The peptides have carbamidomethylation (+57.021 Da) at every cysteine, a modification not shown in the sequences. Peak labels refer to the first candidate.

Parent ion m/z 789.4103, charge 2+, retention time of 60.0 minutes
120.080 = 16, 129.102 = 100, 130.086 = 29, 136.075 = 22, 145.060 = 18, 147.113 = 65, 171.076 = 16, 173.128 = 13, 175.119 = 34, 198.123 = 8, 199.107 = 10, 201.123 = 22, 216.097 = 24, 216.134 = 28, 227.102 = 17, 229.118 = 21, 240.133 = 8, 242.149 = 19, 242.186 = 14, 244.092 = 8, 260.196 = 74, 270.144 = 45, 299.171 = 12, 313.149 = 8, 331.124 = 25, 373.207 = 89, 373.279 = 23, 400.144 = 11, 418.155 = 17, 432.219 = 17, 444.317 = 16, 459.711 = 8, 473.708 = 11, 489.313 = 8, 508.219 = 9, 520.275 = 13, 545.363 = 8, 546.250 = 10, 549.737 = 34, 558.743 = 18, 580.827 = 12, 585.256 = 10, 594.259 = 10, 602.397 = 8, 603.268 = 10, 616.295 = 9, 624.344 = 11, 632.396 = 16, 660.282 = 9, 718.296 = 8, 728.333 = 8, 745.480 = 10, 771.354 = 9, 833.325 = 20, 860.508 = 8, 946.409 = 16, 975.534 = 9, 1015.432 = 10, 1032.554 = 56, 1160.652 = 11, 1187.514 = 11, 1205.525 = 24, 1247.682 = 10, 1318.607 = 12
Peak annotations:
147.113: y1
260.196: y2
373.279: y3
444.317: y4
545.363: y5
632.396: y6
745.480: y7
860.508: y8
975.534: y9
1032.554: y10
1160.652: y11
580.827: y11++
1247.682: y12
624.344: y12++
145.060: b2
216.097: b3
331.124: b4
418.155: b5
546.250: b6
603.268: b7
718.296: b8
833.325: b9
946.409: b10
473.708: b10++
1205.525: b13
1318.607: b14
129.102: y1-H2O
130.086: y1-NH3
242.186: y2-H2O
400.144: b5-H2O
585.256: b7-H2O
1015.432: b11-H2O
508.219: b11-H2O++
558.743: b12-H2O++
1187.514: b13-H2O
594.259: b13-H2O++
173.128: internal-LS-CO
198.123: internal-SK-H2O
201.123: internal-LS
216.134: internal-SK
229.118: internal-DL
244.092: internal-GAD
373.207: internal-LSTA
First choice: SGADSKGDDLSTAILK (confidence 0.99)
Modifications: none
Chemical formula: C65H112N18O27
Calculated mass: 1576.7944 Da
Explained intensity: 74%
Protein match: Transitional endoplasmic reticulum ATPase (VCP, P55072)
Measured neutral mass: 1576.806 Da

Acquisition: Species: Homo sapiens. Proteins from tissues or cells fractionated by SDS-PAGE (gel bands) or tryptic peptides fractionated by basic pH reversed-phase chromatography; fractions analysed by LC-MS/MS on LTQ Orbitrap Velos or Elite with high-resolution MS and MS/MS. The spectra were recorded with HCD fragmentation.